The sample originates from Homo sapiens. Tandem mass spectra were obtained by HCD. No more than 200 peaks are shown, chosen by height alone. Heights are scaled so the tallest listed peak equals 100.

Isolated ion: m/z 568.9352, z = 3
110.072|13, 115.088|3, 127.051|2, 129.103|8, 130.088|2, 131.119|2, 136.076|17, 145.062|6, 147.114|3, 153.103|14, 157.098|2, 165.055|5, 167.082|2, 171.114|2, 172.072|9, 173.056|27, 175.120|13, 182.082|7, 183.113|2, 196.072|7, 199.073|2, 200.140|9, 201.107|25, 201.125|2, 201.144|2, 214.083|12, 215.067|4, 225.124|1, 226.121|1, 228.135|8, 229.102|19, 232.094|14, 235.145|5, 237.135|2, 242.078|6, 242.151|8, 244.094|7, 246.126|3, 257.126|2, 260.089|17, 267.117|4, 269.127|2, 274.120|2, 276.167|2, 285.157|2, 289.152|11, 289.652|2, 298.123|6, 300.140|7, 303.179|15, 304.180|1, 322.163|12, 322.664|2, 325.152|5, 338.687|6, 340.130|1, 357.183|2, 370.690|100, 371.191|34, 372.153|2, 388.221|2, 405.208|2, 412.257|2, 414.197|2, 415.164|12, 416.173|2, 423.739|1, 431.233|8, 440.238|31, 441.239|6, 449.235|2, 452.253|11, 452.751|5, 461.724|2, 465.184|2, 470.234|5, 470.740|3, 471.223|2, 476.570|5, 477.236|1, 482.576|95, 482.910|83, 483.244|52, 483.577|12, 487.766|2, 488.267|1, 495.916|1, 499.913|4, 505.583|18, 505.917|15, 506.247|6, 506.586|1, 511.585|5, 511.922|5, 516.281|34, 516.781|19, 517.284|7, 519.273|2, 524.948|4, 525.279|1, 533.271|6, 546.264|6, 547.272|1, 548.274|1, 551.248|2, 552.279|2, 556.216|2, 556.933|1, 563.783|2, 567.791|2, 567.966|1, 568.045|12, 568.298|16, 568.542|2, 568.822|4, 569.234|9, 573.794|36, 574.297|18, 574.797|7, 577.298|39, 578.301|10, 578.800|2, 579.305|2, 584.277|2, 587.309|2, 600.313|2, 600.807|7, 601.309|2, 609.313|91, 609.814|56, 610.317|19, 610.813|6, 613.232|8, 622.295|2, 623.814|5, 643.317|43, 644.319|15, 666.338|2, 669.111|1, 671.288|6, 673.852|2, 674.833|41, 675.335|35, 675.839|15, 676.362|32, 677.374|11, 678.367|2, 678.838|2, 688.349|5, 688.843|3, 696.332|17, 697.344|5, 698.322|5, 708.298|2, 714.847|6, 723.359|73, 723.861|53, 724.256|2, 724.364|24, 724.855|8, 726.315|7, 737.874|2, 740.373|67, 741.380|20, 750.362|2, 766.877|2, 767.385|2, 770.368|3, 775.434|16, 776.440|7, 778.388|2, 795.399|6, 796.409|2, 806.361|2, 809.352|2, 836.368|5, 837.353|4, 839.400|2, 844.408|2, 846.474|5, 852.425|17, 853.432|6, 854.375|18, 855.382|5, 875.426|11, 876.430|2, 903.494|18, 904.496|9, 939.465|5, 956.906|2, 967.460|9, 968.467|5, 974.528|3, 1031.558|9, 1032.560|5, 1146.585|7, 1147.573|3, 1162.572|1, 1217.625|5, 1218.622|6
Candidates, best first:
* DGSPMAN[Deamidated]GAGAVVHHQR (high)
Molecular formula: C69H109N25O24S; Mass error: +2.3 ppm; Intensity explained: 60%; Source protein: Epsin-3 (EPN3, Q9H201); Protein positions: 262-278; Species: Homo sapiens
Fragment matches: H immonium (110.072); a2 (145.062); int(AV) (171.114); b2 (173.056); y1 (175.120); int(PM-CO) (201.107); int(GAV) (228.135); int(PM) (229.102); a3 (232.094); int(VH) (237.135); b3-H2O (242.078); int(AN[Deamidated]G) (244.094); int(GAGA) (257.126); b3 (260.089); y4^2 (289.152); y4^2+i (289.652); int(PMA) (300.140); y2 (303.179); y2+i (304.180); y5^2 (338.687); y6^2 (388.221); int(PMAN[Deamidated]) (415.164); y7^2 (423.739); y3 (440.238); y3+i (441.239); y8^2 (452.253); y8^2+i (452.751); y14^3 (482.576); y14^3+i (482.910); y14^3+2i (483.244); y14^3+3i (483.577); y9^2 (487.766); y9^2+i (488.267); y15^3 (511.585); y15^3+i (511.922); y10^2 (516.281); y10^2+i (516.781); y10^2+2i (517.284); y11^2 (573.794); y11^2+i (574.297); y11^2+2i (574.797); y4 (577.298); y4+i (578.301); y4+2i (579.305); y12^2 (609.313); y12^2+i (609.814); y12^2+2i (610.317); y12^2+3i (610.813); y13^2 (674.833); y13^2+i (675.335); y13^2+2i (675.839); y5 (676.362); y14-NH3^2 (714.847); y14^2 (723.359); y14^2+i (723.861); y14^2+2i (724.364); y15^2 (766.877); y15^2+i (767.385); y6 (775.434); y6+i (776.440); y7 (846.474); y8 (903.494); y8+i (904.496); y9 (974.528); y10 (1031.558); y10+i (1032.560); y11 (1146.585); y12 (1217.625); y12+i (1218.622)